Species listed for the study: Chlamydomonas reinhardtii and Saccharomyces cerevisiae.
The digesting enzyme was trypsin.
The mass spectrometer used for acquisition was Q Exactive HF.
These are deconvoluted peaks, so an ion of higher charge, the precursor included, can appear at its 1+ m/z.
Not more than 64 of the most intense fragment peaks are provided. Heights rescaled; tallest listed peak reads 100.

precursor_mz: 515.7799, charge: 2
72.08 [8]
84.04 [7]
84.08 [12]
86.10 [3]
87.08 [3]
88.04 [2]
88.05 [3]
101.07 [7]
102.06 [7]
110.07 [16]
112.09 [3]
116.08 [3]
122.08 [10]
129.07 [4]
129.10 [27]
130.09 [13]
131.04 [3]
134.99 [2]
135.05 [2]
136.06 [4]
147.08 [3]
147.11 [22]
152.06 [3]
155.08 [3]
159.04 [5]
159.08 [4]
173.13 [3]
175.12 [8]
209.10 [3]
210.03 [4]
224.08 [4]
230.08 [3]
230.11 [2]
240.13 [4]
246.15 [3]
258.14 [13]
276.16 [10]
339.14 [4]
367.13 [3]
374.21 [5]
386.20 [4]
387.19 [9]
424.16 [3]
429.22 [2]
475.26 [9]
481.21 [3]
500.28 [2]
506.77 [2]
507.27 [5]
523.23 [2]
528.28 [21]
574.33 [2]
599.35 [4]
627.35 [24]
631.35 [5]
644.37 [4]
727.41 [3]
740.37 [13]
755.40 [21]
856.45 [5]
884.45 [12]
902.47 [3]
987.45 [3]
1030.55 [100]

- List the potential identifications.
  RLEEVQEK (probable, 95%)

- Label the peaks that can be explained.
  147.11 → y1+
276.16 → y2+
528.28 → b4+
627.35 → b5+
755.40 → b6+
884.45 → b7+
129.10 → y1-H2O+
130.09 → y1-NH3+
258.14 → y2-H2O+
386.20 → y3-H2O+
387.19 → y3-NH3+
500.28 → a4+
599.35 → a5+
727.41 → a6+
856.45 → a7+
506.77 → p-H2O++
507.27 → p-NH3++
1030.55 → p+
72.08 → imm V
84.04 → imm E-H2O
84.08 → imm K-NH3
86.10 → imm L/I
101.07 → imm Q
102.06 → imm E
112.09 → imm R-NH3

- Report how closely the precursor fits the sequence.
  theoretical_mz=515.7800; error=-0.2 ppm.